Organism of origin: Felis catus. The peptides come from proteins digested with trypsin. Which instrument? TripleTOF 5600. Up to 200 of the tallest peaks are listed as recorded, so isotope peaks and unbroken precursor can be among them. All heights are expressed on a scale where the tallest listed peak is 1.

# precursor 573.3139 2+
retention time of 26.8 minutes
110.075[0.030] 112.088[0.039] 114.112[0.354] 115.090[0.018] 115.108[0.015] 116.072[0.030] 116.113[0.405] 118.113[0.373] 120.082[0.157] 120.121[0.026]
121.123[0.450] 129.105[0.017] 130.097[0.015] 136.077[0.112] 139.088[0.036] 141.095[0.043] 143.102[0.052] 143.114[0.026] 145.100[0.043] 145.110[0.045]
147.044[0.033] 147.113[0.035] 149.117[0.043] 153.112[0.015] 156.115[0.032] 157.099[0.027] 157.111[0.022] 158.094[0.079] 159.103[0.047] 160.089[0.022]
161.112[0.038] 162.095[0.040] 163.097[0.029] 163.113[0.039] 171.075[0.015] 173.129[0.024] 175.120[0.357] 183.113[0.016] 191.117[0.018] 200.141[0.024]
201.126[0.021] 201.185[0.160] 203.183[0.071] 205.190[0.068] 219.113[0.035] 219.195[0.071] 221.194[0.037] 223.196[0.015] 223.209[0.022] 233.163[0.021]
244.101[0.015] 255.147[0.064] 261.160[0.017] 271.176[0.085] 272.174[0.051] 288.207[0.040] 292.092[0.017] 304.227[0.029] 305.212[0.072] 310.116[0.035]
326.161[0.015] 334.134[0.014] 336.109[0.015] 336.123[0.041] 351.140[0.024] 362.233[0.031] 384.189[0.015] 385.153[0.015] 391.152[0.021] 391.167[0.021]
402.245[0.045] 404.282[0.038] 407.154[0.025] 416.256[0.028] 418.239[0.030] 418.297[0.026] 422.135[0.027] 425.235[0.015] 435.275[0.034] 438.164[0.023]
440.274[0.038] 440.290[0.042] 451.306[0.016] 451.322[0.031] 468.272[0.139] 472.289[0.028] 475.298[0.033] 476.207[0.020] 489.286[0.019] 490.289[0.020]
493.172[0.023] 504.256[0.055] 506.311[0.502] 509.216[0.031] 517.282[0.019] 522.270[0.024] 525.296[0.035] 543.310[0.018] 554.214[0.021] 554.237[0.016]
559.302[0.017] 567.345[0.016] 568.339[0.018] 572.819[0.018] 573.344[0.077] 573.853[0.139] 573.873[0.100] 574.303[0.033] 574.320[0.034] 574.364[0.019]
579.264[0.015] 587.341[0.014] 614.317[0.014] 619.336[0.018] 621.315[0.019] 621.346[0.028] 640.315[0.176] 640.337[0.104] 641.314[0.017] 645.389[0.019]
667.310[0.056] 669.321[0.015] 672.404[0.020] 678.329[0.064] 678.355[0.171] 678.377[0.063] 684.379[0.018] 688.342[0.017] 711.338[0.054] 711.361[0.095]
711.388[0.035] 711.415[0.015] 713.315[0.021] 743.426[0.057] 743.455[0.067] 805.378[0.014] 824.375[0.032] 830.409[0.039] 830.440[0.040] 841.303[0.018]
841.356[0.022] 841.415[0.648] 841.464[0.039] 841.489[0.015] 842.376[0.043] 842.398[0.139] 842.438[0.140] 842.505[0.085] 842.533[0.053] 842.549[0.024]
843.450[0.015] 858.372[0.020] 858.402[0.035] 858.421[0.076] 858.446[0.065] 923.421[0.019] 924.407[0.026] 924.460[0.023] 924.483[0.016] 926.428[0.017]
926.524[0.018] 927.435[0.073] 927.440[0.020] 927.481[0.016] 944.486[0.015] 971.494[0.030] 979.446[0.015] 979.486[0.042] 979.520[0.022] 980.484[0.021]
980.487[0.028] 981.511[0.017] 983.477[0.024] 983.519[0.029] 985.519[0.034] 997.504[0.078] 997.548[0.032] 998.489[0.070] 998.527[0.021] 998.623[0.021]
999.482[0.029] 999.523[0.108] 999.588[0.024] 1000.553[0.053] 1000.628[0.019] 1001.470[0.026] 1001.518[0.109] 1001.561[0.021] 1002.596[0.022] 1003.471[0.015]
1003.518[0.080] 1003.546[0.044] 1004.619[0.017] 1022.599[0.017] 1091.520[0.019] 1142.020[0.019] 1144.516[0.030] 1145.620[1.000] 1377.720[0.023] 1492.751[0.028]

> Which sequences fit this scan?
1. [iTRAQ8plex]-YGDAFIR, 0.99

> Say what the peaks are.
112.088 imm(R-NH3), 114.112 tag reporter, 115.108 tag reporter, 116.113 tag reporter, 118.113 tag reporter, 120.121 tag reporter, 121.123 tag reporter, 136.077 imm(Y), 158.094 y1-NH3, 175.120 y1, 271.176 y2-NH3, 288.207 y2, 305.212 cleaved tag, 418.239 y3-NH3, 435.275 y3, 440.274 a1, 468.272 b1, 489.286 y4-NH3, 506.311 y4, 525.296 b2, 621.346 y5, 640.315 b3, 641.314 b3 M+1, 678.355 y6, 711.361 b4, 830.440 a5, 858.421 b5, 971.494 b6, 1145.620 parent

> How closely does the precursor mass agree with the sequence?
The computed m/z is 573.3165; the error is therefore -4.5 ppm.